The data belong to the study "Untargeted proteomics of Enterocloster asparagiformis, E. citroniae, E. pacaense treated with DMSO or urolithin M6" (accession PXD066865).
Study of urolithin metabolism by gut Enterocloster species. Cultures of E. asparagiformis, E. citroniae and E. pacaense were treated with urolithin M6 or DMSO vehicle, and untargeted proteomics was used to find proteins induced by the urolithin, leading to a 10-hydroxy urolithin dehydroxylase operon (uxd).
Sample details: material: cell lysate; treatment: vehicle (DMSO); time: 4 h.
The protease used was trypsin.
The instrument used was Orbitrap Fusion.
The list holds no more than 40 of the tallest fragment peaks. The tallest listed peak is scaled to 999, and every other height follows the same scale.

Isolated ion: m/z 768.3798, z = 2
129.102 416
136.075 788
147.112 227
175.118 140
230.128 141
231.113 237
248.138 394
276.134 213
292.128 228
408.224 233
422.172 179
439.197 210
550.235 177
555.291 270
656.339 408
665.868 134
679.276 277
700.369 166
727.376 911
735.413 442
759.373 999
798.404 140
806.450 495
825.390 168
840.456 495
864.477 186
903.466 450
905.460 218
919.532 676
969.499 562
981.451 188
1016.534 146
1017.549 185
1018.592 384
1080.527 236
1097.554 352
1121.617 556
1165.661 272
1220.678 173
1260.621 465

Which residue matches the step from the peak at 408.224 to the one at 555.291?
The spacing comes out at 147.067. That corresponds to phenylalanine (F), residue mass 147.068.

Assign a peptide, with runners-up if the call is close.
QFYQEIATFNFK (99%)

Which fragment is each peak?
mz,ion
129.102,y(1)-H2O
136.075,Imm-Y
147.112,y(1)
248.138,a(2)
276.134,b(2)
292.128,YQ internal
408.224,y(3)
422.172,b(3)-NH3
439.197,b(3)
550.235,b(4)-NH3
555.291,y(4)
656.339,y(5)
679.276,b(5)-NH3
727.376,y(6)
759.373,precursor-H2O 2+
840.456,y(7)
969.499,y(8)
1080.527,y(9)-NH3
1097.554,y(9)
1260.621,y(10)
Probably mixed in: ADGQFVLAGNILYR (2+, m/z 768.91): y(1) 175.118, y(6) 735.413, y(7) 806.450, y(8) 919.532, y(10) 1165.661